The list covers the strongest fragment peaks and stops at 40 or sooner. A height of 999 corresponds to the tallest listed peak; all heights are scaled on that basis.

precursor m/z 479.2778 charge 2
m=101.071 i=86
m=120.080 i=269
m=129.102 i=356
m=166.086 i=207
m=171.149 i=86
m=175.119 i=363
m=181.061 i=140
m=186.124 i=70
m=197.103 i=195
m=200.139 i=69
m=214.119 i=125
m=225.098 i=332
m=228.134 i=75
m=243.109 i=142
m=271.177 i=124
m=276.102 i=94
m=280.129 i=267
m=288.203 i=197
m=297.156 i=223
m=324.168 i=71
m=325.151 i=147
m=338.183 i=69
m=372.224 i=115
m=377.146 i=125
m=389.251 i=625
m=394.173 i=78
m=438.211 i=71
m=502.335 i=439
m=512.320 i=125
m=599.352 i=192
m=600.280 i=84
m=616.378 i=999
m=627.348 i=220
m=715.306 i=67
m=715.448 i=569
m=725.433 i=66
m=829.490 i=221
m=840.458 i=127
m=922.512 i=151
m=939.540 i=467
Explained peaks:
ion	m/z
y1 +R	175.119
y2 +L	288.203
y3 +T	389.251
y4 +I	502.335
y5 +N	616.378
y6 +V	715.448
y7 +N	829.490
b2 +QN	243.109
y2-NH3	271.177
y3-NH3	372.224
y5-NH3	599.352
b2-H2O	225.098
b3-H2O	324.168
b3-NH3	325.151
b4-H2O	438.211
a1	101.071
NV-CO internal	186.124
NI-CO internal	200.139
NV internal	214.119
NI internal	228.134
Peptide: QNVNITLR (0.99)
Modifications: none
Molecular formula: C40H72N14O13
Calculated mass: 956.5403 Da
Mass error: +0.7 ppm
Bond coverage: 7 of 7
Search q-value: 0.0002
Precursor neutral mass: 956.541 Da
Termini: one end was not made by the enzyme
Residues whose order the peaks leave open: none

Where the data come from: Taxon: Caenorhabditis elegans. Sample details: strain: syp-4::ha(ie29); gfp::cosa-1(meIs8); genotype: HA-tagged SYP-4, GFP-tagged COSA-1; material: meiotic nuclei from germline; time: young adult (48 hours after L1); medium: peptone-enriched nematode growth medium with E. coli OP50; treatment: bait: anti-HA antibody (SYP-4::HA); extract: anti-HA immunoprecipitation, in-gel digestion. Proteolytic enzyme: chymotrypsin.